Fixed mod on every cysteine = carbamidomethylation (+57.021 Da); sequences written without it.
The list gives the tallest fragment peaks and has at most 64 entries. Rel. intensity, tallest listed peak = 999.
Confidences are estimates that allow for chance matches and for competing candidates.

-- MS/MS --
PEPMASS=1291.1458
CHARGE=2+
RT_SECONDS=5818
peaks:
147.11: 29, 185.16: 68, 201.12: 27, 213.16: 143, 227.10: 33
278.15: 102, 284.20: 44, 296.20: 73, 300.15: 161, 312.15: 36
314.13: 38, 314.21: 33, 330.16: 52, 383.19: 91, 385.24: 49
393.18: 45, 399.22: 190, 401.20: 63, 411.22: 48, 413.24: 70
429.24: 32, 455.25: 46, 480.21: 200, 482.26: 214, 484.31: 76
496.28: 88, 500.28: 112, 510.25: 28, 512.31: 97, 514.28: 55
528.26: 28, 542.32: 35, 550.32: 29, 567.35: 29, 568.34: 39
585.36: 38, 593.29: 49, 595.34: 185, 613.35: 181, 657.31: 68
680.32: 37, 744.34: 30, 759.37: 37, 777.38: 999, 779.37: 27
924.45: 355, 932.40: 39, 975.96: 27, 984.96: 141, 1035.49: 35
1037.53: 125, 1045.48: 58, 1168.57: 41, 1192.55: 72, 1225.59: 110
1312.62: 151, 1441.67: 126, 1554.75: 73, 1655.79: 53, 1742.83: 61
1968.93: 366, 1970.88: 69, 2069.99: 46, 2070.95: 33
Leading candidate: VLADLTPESTLESGMLFPSISDMK - high, 99%
Modifications: none
Calculated monoisotopic mass: 2580.2703 Da
Mass error: +2.6 ppm
Matched intensity: 78%
Order taken from the database: V1-L2, P7-E8
What each peak is:
- 147.11: y1
- 278.15: y2
- 393.18: y3
- 480.21: y4
- 593.29: y5
- 680.32: y6
- 777.38: y7
- 924.45: y8
- 1037.53: y9
- 1168.57: y10
- 1225.59: y11
- 1312.62: y12
- 1441.67: y13
- 1554.75: y14
- 1655.79: y15
- 1742.83: y16
- 1968.93: y18
- 984.96: y18++
- 1035.49: y19++
- 213.16: b2
- 284.20: b3
- 399.22: b4
- 512.31: b5
- 613.35: b6
- 759.37: y7-H2O
- 975.96: y18-H2O++
- 595.34: b6-H2O
- 185.16: a2
- 484.31: a5
- 585.36: a6
- 201.12: internal SI
- 227.10: internal PE
- 300.15: internal LAD
- 312.15: internal DLT-H2O
- 314.13: internal PES
- 330.16: internal DLT
- 401.20: internal ADLT
- 413.24: internal LADL
- 528.26: internal PESTL
- 657.31: internal PESTLE

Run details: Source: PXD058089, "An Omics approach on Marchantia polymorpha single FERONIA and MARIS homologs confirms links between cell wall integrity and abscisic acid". The sample was taken from Marchantia polymorpha. Experimental condition: run type: fraction series; material: thallus with rhizoids; pooled conditions: Tak-1, Tak-2, Mpfer-1, Mpmri-1; extract: strong cation exchange fractionation; fraction: SCX fraction 6. The proteins were cleaved with trypsin. Instrument: Q Exactive Plus, HCD.